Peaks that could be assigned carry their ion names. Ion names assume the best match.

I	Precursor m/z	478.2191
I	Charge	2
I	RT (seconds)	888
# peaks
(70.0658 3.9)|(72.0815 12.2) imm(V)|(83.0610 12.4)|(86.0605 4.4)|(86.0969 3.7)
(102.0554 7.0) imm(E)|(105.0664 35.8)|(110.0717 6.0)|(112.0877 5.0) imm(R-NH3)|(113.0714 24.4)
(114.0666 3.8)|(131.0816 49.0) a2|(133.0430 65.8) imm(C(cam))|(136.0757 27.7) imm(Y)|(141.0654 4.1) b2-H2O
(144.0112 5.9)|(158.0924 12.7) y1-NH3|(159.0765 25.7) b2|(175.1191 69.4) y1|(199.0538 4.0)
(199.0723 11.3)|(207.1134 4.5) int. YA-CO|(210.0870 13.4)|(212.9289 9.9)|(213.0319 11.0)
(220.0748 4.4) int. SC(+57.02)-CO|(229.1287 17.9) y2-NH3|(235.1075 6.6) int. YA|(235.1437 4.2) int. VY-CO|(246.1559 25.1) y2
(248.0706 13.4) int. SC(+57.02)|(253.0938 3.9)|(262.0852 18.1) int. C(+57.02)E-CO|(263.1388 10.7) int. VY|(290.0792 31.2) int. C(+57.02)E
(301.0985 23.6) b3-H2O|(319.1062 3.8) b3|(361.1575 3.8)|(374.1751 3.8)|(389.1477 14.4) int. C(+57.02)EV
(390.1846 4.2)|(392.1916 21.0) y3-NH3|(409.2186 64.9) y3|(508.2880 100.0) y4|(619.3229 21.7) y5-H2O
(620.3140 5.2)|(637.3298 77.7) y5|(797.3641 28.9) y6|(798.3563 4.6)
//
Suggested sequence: ASC(+57.02)EVYAR [very strong, 99%]
Formula: C39H62N12O14S
Calculated mass: 954.4229 Da
Precursor error: +0.8 ppm
Bond coverage: 6 of 7
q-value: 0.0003
Observed mass: 954.424 Da

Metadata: Sampled organism(s): Hyphomicrobium sp. MC8b. The sample: strain: MC8b; material: cells; medium: mineral minimal medium; time: exponential phase; genome: PRJEB40967. Proteolysis was carried out with trypsin. Run on Q Exactive HF.